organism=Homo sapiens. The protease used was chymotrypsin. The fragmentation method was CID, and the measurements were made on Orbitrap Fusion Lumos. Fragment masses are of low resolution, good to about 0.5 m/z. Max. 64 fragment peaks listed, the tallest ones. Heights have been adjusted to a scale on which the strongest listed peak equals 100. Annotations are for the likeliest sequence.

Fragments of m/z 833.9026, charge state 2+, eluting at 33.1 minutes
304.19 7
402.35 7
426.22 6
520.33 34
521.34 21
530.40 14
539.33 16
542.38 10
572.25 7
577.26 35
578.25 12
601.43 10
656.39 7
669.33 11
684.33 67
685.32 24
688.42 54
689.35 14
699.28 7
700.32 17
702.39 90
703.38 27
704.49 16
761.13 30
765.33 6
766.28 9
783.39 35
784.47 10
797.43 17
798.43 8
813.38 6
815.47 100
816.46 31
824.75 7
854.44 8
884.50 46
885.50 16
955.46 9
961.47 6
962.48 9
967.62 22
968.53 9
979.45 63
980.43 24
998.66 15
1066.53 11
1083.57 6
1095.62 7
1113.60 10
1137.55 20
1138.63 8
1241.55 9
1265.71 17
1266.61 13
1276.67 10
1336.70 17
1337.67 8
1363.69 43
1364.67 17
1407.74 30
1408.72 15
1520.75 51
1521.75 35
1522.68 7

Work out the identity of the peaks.
402.35 -> y4; 530.40 -> y5; 601.43 -> y6; 688.42 -> y7; 884.50 -> y9; 998.66 -> y10; 1113.60 -> y11; 1276.67 -> y12; 1363.69 -> y13; 304.19 -> b3; 669.33 -> b6; 783.39 -> b7; 979.45 -> b9; 1066.53 -> b10; 1137.55 -> b11; 1265.71 -> b12; 1336.70 -> b13; 1407.74 -> b14; 1520.75 -> b15; 1095.62 -> y11-H2O; 765.33 -> b7-H2O; 766.28 -> b7-NH3; 961.47 -> b9-H2O; 962.48 -> b9-NH3; 689.35 -> y7 iso1; 784.47 -> b7 iso1; 885.50 -> y9 iso1; 980.43 -> b9 iso1; 1138.63 -> b11 iso1; 1266.61 -> b12 iso1; 1337.67 -> b13 iso1; 1364.67 -> y13 iso1; 1408.72 -> b14 iso1; 1521.75 -> b15 iso1

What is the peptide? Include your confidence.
{"GFVSYDNPVSAQAAIQ": "99%"}

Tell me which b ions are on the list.
b3, b6, b7, b9, b10, b11, b12, b13, b14 and b15.

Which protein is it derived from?
CUGBP Elav-like family member 1 (CELF1, Q92879), residues 445 to 460 (not unique: other genes encoding it, 1).